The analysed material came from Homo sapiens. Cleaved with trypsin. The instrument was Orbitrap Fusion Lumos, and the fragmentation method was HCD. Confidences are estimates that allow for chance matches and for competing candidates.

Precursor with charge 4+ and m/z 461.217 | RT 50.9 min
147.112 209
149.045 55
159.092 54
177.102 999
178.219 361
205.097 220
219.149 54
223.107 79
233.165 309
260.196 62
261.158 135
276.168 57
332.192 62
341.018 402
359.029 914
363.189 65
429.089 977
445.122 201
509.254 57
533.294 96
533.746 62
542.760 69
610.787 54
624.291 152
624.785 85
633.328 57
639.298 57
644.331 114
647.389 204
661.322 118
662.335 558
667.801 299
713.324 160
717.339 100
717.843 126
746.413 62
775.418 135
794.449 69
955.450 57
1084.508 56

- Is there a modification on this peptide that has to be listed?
  Yes. The peptide carries the following: a diglycine remnant of ubiquitin on K9.

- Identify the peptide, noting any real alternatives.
  GFGFVSYEK[GG]HEDANK
Reliability: almost certain, 99%

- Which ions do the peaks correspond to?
  y1 at 147.112 | a2 at 177.102 | b2 at 205.097 | y2 at 261.158 | y3 at 332.192 | y8-H2O^2+ at 533.746 | y8^2+ at 542.760 | y9^2+ at 624.291 | b10-H2O^2+ at 624.785 | y10^2+ at 667.801 | y6 at 713.324 | y11^2+ at 717.339 | y11^2+ isotope at 717.843 | y7 at 955.450 | y8 at 1084.508

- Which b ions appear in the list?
  b2.

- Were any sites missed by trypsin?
  No missed sites.